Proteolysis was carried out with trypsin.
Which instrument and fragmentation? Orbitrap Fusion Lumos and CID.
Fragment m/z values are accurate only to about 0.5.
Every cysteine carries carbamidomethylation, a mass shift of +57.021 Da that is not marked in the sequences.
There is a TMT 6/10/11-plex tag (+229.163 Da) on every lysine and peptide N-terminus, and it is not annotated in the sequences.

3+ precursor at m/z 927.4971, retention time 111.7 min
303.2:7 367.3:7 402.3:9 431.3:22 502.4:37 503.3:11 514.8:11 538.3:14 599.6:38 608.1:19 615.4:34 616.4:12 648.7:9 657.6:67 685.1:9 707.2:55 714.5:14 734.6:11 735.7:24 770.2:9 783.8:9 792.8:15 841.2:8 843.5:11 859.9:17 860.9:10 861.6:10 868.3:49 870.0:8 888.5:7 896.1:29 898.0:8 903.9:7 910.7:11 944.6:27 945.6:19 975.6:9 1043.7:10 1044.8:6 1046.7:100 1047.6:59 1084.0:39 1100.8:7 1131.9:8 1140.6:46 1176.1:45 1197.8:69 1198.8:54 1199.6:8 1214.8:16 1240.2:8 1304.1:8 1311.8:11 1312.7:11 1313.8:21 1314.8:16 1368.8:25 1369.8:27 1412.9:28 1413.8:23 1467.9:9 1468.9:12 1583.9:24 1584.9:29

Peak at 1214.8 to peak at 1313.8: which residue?
Gap: 99.0 | Match: valine (V) | Residue mass: 99.1

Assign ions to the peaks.
303.2 is y2, 431.3 is y3, 502.4 is y4, 615.4 is y5, 714.5 is y6, 843.5 is y7, 944.6 is y8, 1043.7 is y9, 1100.8 is y10, 1197.8 is y11, 599.6 is y11 2+, 1311.8 is y12, 1368.8 is y13, 685.1 is y13 2+, 1467.9 is y14, 734.6 is y14 2+, 868.3 is y17 2+, 903.9 is y18 2+, 402.3 is b2, 888.5 is b7, 975.6 is b8, 1046.7 is b9, 1214.8 is b11, 608.1 is b11 2+, 1313.8 is b12, 657.6 is b12 2+, 1412.9 is b13, 707.2 is b13 2+, 735.7 is b14 2+, 1583.9 is b15, 792.8 is b15 2+, 841.2 is b16 2+, 1084.0 is b21 2+, 1140.6 is b22 2+, 1176.1 is b23 2+, 1304.1 is b25 2+, 503.3 is y4 13C, 616.4 is y5 13C, 945.6 is y8 13C, 1044.8 is y9 13C, 1198.8 is y11 13C, 1314.8 is b12 13C, 1413.8 is b13 13C, 1584.9 is b15 13C

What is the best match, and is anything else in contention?
TAPSTNSSAPAVVGNPGVTEVLAQQR (0.99)

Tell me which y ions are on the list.
y2, y3, y4, y5, y6, y7, y8, y9, y10, y11, y12, y13, y14, y17 and y18.